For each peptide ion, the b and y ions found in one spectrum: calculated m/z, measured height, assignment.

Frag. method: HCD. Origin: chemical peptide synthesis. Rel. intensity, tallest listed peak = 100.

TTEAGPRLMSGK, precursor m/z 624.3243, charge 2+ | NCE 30
* [147.113, 100] = y1+
* [203.103, 58] = b2+
* [204.134, 36] = y2+
* [291.166, 41] = y3+
* [332.145, 22] = b3+
* [403.182, 9] = b4+
* [422.207, 14] = y4+
* [458.755, 40] = y9++
* [522.761, 10] = b10++
* [523.277, 67] = y10++
* [535.291, 8] = y5+
* [551.271, 5] = b11++
* [573.800, 57] = y11++
* [713.358, 10] = b7+
* [788.445, 47] = y7+
* [826.442, 9] = b8+
* [845.466, 82] = y8+
* [916.503, 76] = y9+
* [957.482, 26] = b9+
* [1044.514, 26] = b10+
* [1045.546, 87] = y10+
* [1101.536, 95] = b11+
* [1146.594, 3] = y11+

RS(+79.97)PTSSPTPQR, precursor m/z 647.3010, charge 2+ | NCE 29
* [175.119, 15] = y1+
* [324.107, 100] = b2+
* [400.230, 10] = y3+
* [501.278, 1] = y4+
* [522.207, 2] = b4+
* [609.239, 2] = b5+
* [685.363, 14] = y6+
* [696.271, 2] = b6+
* [772.395, 8] = y7+
* [873.442, 1] = y8+
* [894.372, 6] = b8+
* [970.495, 79] = y9+
* [1119.483, 7] = b10+
* [1137.494, 2] = y10+

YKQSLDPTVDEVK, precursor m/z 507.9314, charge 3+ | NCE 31
* [147.113, 28] = y1+
* [246.181, 29] = y2+
* [292.166, 17] = b2+
* [368.187, 21] = b6++
* [375.224, 10] = y3+
* [394.213, 100] = y7++
* [416.714, 3] = b7++
* [420.224, 12] = b3+
* [451.727, 17] = y8++
* [490.251, 43] = y4+
* [507.256, 18] = b4+
* [589.319, 54] = y5+
* [620.340, 11] = b5+
* [679.862, 4] = y12++
* [690.367, 56] = y6+
* [735.367, 42] = b6+
* [787.420, 79] = y7+
* [902.447, 17] = y8+
* [933.468, 5] = b8+

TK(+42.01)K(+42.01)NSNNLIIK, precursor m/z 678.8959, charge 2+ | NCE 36
* [147.113, 90] = y1+
* [260.197, 100] = y2+
* [272.160, 85] = b2+
* [373.281, 38] = y3+
* [436.217, 30] = b7++
* [442.266, 43] = b3+
* [486.365, 9] = y4+
* [492.759, 8] = b8++
* [556.309, 11] = b4+
* [801.483, 22] = y7+
* [871.427, 13] = b7+
* [915.526, 46] = y8+
* [984.511, 11] = b8+
* [1085.631, 64] = y9+